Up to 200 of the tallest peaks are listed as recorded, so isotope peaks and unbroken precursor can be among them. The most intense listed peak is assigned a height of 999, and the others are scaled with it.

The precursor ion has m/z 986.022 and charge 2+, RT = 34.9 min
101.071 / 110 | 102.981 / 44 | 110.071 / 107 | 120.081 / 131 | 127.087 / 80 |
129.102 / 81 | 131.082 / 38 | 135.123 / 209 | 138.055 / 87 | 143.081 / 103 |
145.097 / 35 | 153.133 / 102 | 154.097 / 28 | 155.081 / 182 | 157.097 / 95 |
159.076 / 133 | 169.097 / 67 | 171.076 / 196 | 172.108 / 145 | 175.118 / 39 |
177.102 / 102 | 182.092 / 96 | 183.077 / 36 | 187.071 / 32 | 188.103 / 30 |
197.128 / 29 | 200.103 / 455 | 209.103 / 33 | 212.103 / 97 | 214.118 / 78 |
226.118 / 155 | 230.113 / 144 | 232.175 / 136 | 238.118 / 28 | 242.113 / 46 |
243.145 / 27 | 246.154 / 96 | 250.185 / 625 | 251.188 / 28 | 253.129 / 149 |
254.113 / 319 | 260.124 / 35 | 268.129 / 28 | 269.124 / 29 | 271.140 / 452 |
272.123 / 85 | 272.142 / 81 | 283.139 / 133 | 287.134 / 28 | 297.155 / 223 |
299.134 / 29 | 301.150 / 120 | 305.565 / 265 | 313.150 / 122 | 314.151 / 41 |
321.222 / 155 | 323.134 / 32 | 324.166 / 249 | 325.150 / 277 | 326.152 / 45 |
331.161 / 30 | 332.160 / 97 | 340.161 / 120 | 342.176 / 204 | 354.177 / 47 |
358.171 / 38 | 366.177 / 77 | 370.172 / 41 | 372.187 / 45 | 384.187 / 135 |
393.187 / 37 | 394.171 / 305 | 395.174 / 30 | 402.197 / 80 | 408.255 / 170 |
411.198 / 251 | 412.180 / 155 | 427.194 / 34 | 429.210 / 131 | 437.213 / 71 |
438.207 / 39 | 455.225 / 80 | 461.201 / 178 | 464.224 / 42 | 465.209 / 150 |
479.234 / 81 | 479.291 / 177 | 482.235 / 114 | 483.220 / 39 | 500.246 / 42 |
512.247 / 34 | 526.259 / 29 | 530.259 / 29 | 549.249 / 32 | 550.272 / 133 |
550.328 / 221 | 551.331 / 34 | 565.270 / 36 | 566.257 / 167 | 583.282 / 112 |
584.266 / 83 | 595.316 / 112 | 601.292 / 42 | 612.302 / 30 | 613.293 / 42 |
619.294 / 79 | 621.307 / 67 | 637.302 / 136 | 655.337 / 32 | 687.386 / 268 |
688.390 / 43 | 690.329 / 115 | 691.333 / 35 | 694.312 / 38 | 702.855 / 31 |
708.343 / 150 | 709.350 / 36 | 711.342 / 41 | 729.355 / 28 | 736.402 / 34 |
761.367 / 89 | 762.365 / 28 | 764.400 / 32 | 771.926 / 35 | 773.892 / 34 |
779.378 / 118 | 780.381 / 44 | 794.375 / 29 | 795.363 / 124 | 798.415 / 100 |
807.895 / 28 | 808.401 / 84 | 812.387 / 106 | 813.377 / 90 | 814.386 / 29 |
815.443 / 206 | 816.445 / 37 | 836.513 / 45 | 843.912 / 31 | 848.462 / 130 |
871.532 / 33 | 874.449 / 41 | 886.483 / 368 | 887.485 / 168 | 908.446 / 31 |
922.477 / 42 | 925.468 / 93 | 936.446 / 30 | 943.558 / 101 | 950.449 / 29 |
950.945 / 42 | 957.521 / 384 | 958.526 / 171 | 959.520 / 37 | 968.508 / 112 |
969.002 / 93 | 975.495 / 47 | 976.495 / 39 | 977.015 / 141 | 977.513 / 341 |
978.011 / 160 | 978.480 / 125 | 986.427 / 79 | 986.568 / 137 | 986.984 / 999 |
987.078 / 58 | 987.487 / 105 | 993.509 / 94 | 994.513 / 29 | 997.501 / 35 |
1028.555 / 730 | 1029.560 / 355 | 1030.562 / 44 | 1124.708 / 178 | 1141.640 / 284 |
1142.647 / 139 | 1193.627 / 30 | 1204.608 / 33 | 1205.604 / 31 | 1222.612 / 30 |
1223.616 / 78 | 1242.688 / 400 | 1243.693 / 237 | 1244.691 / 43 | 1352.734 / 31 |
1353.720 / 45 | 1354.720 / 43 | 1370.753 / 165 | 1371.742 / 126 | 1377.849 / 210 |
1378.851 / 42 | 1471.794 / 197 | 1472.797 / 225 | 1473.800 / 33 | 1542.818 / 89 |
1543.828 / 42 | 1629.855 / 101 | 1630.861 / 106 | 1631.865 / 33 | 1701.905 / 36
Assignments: a1 at 101.071 | imm H at 110.071 | internal AS-CO at 131.082 | y1-H2O at 135.123 | internal AA at 143.081 | y1 at 153.133 | internal AS at 159.076 | internal AP at 169.097 | a2 at 172.108 | b2-H2O at 182.092 | b2-NH3 at 183.077 | b2 at 200.103 | internal HA at 209.103 | internal TQ-H2O at 212.103 | internal AAA at 214.118 | internal TQ at 230.113 | y2-H2O at 232.175 | internal SAT-H2O at 242.113 | a3 at 243.145 | y2 at 250.185 | y2 13C at 251.188 | b3-H2O at 253.129 | b3-NH3 at 254.113 | internal SAT at 260.124 | b3 at 271.140 | b3 13C at 272.142 | internal ATQ-H2O at 283.139 | internal ATQ at 301.150 | internal TQT-H2O at 313.150 | internal TQT-H2O 13C at 314.151 | y3 at 321.222 | b4-H2O at 324.166 | b4-NH3 at 325.150 | b4-NH3 13C at 326.152 | internal TQT at 331.161 | b4 at 342.176 | internal ATQT at 402.197 | y4 at 408.255 | b5-H2O at 411.198 | b5-NH3 at 412.180 | b5 at 429.210 | y5 at 479.291 | b6-H2O at 482.235 | b6-NH3 at 483.220 | b6 at 500.246 | y6 at 550.328 | y6 13C at 551.331 | b7-H2O at 583.282 | b7-NH3 at 584.266 | b7 at 601.292 | y7 at 687.386 | y7 13C at 688.390 | b8-H2O at 711.342 | b8 at 729.355 | y15++ at 736.402 | y16++ at 771.926 | y8-NH3 at 798.415 | b9-H2O at 812.387 | b9-NH3 at 813.377 | b9-NH3 13C at 814.386 | y8 at 815.443 | y8 13C at 816.445 | y9 at 886.483 | y9 13C at 887.485 | b10-H2O at 925.468 | y10 at 957.521 | y10 13C at 958.526 | y10 13C2 at 959.520 | precursor-H2O++ at 977.015 | precursor-NH3++ at 977.513 | precursor-NH3++ 13C at 978.011 | b11-NH3 at 997.501 | y11 at 1028.555 | y11 13C at 1029.560 | y11 13C2 at 1030.562 | y12 at 1141.640 | y12 13C at 1142.647 | y13 at 1242.688 | y13 13C at 1243.693 | y13 13C2 at 1244.691 | y14-H2O at 1352.734 | y14-NH3 at 1353.720 | y14-NH3 13C at 1354.720 | y14 at 1370.753 | y15 at 1471.794 | y15 13C at 1472.797 | y15 13C2 at 1473.800 | y16 at 1542.818 | y16 13C at 1543.828 | y17 at 1629.855 | y17 13C at 1630.861 | y17 13C2 at 1631.865
Putative peptide: QAAASATQTIAAAQHAASAPK(+6.02), 99%
PTMs: a heavy SILAC label on K21 | Formula: C76[13C]6H137N27O29 | Calculated monoisotopic mass: 1970.0277 Da | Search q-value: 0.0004 | From protein: Talin-1 (Tln1, P26039) | Location: 923-943 | Taxon: Mus musculus | Observed mass: 1970.029 Da | Residues the ladder does not order: Q1-A2

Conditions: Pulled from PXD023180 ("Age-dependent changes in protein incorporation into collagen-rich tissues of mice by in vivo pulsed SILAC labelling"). The material is from Mus musculus. The sample: treatment: pulsed SILAC heavy lysine diet. The proteins underwent trypsin digestion. The peptide ions were fragmented by HCD.